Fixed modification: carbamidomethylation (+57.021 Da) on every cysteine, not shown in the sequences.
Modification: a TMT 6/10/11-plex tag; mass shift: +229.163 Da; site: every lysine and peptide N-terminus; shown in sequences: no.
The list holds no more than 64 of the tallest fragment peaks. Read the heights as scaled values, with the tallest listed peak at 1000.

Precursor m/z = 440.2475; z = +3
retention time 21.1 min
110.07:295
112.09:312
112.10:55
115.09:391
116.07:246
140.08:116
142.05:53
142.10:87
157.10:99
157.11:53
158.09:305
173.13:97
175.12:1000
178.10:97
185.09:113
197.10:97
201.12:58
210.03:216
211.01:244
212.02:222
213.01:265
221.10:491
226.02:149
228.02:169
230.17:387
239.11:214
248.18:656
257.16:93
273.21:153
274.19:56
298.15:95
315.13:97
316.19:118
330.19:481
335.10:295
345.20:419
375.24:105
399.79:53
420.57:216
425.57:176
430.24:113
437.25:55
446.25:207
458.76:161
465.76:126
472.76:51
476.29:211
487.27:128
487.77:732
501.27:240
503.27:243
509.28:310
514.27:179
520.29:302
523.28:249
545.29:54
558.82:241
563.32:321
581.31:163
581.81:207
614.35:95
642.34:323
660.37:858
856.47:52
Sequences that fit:
* DTGRPSTTVR	confident, 99%
Elemental formula: C51[13C]4H96N17[15N]O19 | Mass error: +0.2 ppm | Explained intensity: 49% | From protein: Desmoglein-1 (DSG1, Q02413) | Species: Homo sapiens | Precursor neutral mass: 1317.721 Da | Peptide ends: one end was not made by the enzyme | Stretches of unproven order: none
Ion assignments: 112.09 imm R-NH3, 157.10 int. PS-CO, 157.11 y1-H2O, 158.09 y1-NH3, 173.13 int. TV-CO, 175.12 y1, 185.09 int. PS, 201.12 int. TV, 230.17 intact tag, 257.16 y2-NH3, 274.19 y2, 330.19 b4++, 345.20 b1, 375.24 y3, 437.25 y8++, 446.25 b2, 472.76 b7++, 476.29 y4, 487.77 y9++, 503.27 b3, 514.27 b8-H2O++, 523.28 b8++, 563.32 y5, 642.34 b4-NH3, 660.37 y6, 856.47 y8-NH3

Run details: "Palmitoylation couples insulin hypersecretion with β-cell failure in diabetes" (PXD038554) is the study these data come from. Organism(s): Mus musculus. The study asks how the depalmitoylation enzyme APT1 (Lypla1) shapes insulin secretion and β-cell failure in diabetes. Palmitoylated proteins were enriched by acyl-resin assisted capture from pancreatic islets of APT1 global knockout mice and profiled by TMT-labelled proteomics to find APT1 substrates, leading to Scamp1. Recorded for this sample: material: pancreatic islets; extract: acyl-RAC palmitoylated protein enrichment. Protease for the digest: trypsin. Analysis was carried out on Q Exactive HF.